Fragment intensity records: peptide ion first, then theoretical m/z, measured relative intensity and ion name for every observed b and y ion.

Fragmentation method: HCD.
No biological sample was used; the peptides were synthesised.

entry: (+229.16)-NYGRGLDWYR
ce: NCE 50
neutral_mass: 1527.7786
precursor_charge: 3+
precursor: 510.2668
x: [175.119,338.182,344.213,360.703,389.214,445.756,503.269,507.276,524.262,564.298,593.294,639.289,752.373,777.421,809.394]
intensity: [100,19,77,11,7,3,25,19,47,20,2,12,3,8,10]
ion: ["y1","y2","b1","b4 2+","b5 2+","b6 2+","b7 2+","b2","y3","b3","y9 2+","y4","y5","b5","y6"]

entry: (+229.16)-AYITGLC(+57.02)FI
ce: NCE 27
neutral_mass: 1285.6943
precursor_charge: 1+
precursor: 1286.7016
x: [301.207,439.201,464.271,577.355,678.402,710.354,735.424,823.438,848.508,1008.539,1155.607]
intensity: [19,6,44,78,65,7,44,5,100,71,42]
ion: ["b1","y3","b2","b3","b4","y6","b5","y7","b6","b7","b8"]

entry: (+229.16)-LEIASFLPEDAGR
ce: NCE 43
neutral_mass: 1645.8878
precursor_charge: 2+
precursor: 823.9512
x: [175.119,232.140,303.178,343.254,418.204,472.297,547.247,585.381,644.300,656.418,743.450,757.384,890.518,904.452,991.484,1003.603,1062.521,1175.605,1304.648]
intensity: [28,5,100,28,15,66,2,20,16,21,29,6,13,3,6,5,9,7,6]
ion: ["y1","y2","y3","b1","y4","b2","y5","b3","y6","b4","b5","y7","b6","y8","y9","b7","y10","y11","y12"]